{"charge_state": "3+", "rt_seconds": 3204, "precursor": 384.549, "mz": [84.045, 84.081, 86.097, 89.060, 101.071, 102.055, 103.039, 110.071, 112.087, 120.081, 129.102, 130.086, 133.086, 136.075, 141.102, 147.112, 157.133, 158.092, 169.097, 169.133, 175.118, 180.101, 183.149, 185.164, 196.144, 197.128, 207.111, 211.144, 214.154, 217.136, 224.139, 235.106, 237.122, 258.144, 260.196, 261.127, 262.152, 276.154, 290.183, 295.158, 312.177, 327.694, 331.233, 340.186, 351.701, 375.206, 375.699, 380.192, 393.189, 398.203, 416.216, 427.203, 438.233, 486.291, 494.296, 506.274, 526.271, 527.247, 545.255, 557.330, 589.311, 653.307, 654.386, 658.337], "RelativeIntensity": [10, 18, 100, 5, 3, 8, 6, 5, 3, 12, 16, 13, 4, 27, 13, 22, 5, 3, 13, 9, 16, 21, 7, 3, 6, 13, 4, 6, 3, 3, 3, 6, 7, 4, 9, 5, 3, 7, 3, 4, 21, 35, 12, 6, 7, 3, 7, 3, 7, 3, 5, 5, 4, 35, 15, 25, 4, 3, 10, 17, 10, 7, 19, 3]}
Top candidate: KGTEELYAIK (confidence 99%)
Monoisotopic mass: 1150.6234 Da; Bond coverage: 6 of 9; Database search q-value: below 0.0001; Protein's organism: Mus musculus; Precursor neutral mass: 1150.625 Da; Order not fixed by the main ion series: K1-E4
Fragment matches: E-18 immonium at 84.045, K-17 immonium at 84.081, L/I immonium at 86.097, E immonium at 102.055, y1-18 at 129.102, y1-17 at 130.086, Y immonium at 136.075, y1 at 147.112, b2-17 at 169.097, y2 at 260.196, y3 at 331.233, b4-18 at 398.203, b4 at 416.216, y4 at 494.296, b5-18 at 527.247, b5 at 545.255, b6 at 658.337

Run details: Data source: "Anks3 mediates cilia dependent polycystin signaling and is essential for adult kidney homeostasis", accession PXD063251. The material is from Mus musculus. Conditions of this sample: strain: Pkd1 flox/flox; Pax8rtTA; TetOCre; material: primary kidney cell culture; extract: anti-Anks3 immunoprecipitate, 75 kDa gel band. Protease for the digest: trypsin. The peptides were measured on Q Exactive Plus.